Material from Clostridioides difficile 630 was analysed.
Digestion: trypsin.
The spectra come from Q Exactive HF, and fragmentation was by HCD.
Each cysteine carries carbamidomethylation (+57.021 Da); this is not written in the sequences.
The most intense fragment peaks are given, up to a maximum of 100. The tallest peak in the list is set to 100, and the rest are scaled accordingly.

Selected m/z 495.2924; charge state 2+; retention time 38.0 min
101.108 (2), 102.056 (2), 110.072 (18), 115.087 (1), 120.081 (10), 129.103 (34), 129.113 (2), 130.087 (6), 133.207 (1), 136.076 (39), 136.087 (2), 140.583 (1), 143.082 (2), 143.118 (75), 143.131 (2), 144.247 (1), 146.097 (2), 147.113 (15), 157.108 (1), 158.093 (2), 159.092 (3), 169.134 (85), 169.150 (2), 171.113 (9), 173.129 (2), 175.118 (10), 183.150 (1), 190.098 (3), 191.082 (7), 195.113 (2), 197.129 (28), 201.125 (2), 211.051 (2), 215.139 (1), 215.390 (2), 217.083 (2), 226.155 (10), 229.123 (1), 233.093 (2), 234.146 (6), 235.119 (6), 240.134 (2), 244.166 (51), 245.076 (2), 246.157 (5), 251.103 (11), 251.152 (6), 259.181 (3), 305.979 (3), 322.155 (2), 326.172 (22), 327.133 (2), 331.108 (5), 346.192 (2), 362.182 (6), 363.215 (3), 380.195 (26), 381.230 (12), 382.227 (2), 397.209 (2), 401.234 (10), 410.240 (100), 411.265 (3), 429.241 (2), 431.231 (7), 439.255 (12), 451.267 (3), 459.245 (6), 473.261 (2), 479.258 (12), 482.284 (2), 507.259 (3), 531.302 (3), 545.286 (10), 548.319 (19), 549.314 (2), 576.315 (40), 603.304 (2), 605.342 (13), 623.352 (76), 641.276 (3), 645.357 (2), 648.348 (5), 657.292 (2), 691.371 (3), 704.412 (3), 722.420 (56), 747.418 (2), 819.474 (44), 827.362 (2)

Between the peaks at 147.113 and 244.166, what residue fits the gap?
The observed gap, 97.053, agrees with the residue mass of proline (P), 97.053.

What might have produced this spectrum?
GIPVEIHPK [0.99]

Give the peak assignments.
  147.113 y1+
  244.166 y2+
  623.352 y5+
  722.420 y6+
  819.474 y7+
  410.240 y7++
  171.113 b2+
  129.103 y1-H2O+
  130.087 y1-NH3+
  226.155 y2-H2O+
  363.215 y3-H2O+
  605.342 y5-H2O+
  704.412 y6-H2O+
  401.234 y7-H2O++
  143.118 a2+
  169.134 internal-PV-CO
  197.129 internal-PV
  235.119 internal-HP
  251.152 internal-IH
  326.172 internal-PVE
  362.182 internal-EIH-H2O
  380.195 internal-EIH
  439.255 internal-IPVE
  576.315 internal-PVEIH
  101.108 imm. K
  102.056 imm. E
  110.072 imm. H

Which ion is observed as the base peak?
The annotation at m/z 410.240 is y7++, which stands for the last 7 residues (PVEIHPK), charge 2+.